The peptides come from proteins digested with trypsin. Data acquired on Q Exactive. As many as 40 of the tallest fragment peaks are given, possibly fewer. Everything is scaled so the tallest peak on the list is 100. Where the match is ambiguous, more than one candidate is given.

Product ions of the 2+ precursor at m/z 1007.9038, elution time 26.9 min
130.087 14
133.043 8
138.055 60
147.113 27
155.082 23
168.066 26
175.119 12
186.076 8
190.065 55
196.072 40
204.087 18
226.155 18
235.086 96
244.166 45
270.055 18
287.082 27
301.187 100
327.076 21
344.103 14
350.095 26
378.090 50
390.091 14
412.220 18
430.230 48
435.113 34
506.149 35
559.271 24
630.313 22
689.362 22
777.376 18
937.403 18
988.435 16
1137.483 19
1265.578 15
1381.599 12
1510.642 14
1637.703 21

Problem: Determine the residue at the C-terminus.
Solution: K, that is, lysine.

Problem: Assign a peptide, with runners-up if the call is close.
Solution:
1) (+57.02)-C(+57.02)C(+57.02)GAEDKEAC(+57.02)FAEEGPK, fairly confident, 90%

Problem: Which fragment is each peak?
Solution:
130.087,y1-NH3
133.043,immonium C(cam)
147.113,y1
155.082,int(GP)
190.065,a1
226.155,y2-H2O
244.166,y2
301.187,y3
350.095,a2
378.090,b2
412.220,y4-H2O
430.230,y4
435.113,b3
506.149,b4
559.271,y5
630.313,y6
777.376,y7
937.403,y8
1137.483,y10
1265.578,y11
1637.703,y15

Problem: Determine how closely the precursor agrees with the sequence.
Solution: The calculated m/z is 1007.9006, so the error is +3.2 ppm.

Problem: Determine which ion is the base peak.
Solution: The ion y3 gives the peak at m/z 301.187; it corresponds to the last 3 residues (GPK), charge 1+.